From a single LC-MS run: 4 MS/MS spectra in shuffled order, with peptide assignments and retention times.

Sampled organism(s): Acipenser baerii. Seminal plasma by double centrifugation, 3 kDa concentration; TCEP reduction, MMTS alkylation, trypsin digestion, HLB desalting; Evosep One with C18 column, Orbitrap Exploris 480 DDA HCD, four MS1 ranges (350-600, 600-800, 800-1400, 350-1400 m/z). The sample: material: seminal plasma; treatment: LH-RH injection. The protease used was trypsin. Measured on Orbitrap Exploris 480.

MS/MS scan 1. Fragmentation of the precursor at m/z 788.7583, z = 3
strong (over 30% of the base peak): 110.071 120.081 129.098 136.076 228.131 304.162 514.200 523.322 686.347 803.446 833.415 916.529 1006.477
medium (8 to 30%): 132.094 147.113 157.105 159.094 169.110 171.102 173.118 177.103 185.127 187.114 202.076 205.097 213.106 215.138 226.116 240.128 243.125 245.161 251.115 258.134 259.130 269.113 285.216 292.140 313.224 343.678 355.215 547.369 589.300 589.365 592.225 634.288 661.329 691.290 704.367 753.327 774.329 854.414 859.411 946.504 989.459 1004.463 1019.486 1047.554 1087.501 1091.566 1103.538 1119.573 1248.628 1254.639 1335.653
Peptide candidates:
- KNLYANVLISGGSTLFPGLDER | firm, 99%
Fragment annotation:
* 120.081 = F immonium
* 136.076 = Y immonium
* 226.116 = b2-17
* 304.162 = y2
* 343.678 = y6(2+)
* 589.300 = y5
* 686.347 = y6
* 704.367 = b6
* 803.446 = b7
* 833.415 = y7
* 916.529 = b8
* 946.504 = y8
* 1047.554 = y9
* 1248.628 = y12
* 1335.653 = y13
Retention time: 75.5 min

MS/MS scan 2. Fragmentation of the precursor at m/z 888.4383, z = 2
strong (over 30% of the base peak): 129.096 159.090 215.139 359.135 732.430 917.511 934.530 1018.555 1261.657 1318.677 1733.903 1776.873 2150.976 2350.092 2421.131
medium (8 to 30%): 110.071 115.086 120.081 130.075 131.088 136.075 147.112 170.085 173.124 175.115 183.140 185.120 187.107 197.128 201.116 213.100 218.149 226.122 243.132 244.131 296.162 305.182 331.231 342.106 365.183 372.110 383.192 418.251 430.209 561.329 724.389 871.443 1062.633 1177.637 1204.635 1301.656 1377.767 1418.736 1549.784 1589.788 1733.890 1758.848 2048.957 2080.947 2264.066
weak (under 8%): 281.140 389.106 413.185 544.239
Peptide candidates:
- WGDVGGWTGQGGSLLGTK | firm, 99%
Fragment annotation:
* 147.112 = y1
* 159.090 = W immonium
* 305.182 = y3
* 359.135 = b3
* 732.430 = y8
* 917.511 = y10
* 1018.555 = y11
* 1204.635 = y12
* 1261.657 = y13
* 1301.656 = y14-17
* 1318.677 = y14
* 1589.788 = y17
Retention time: 55.9 min

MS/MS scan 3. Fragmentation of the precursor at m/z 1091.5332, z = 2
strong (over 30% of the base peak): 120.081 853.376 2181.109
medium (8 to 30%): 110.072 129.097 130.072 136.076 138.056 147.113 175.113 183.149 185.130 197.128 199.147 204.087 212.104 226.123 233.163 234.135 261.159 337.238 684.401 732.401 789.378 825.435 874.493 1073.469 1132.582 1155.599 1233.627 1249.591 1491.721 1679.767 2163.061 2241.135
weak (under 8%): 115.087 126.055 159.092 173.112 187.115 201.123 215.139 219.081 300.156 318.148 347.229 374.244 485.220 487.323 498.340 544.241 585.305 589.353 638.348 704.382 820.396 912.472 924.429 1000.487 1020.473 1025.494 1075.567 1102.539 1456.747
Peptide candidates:
- FIIEGMEETGSNGLDELISK | firm, 99%
Fragment annotation:
* 120.081 = F immonium
* 147.113 = y1
* 233.163 = a2
* 261.159 = b2
* 300.156 = IEG internal
* 347.229 = y3
* 374.244 = b3
* 589.353 = y5
* 704.382 = y6
* 820.396 = b7
* 874.493 = y8
* 1075.567 = y10
* 1132.582 = y11
* 1233.627 = y12
* 1491.721 = y14
* 1679.767 = y16
Retention time: 73.5 min

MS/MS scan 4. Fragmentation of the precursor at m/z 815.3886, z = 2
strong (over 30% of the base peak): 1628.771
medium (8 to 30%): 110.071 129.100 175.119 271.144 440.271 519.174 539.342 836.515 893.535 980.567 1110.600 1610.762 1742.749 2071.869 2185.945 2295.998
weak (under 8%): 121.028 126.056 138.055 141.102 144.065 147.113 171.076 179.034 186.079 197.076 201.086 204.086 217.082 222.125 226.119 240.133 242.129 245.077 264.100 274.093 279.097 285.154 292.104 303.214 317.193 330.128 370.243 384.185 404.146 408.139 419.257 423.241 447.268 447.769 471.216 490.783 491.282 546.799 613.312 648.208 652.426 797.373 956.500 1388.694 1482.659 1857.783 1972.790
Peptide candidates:
- DEYEEAGPSIVHRK | good, 90%
Fragment annotation:
* 110.071 = H immonium
* 147.113 = y1
* 217.082 = a2
* 226.119 = AGP internal
* 245.077 = b2
* 303.214 = y2
* 330.128 = EEA internal
* 408.139 = b3
* 423.241 = y3-17
* 440.271 = y3
* 447.268 = y8(2+)
* 519.174 = b4-18
* 539.342 = y4
* 648.208 = b5-18
* 652.426 = y5
* 836.515 = y7
* 893.535 = y8
Retention time: 15.0 min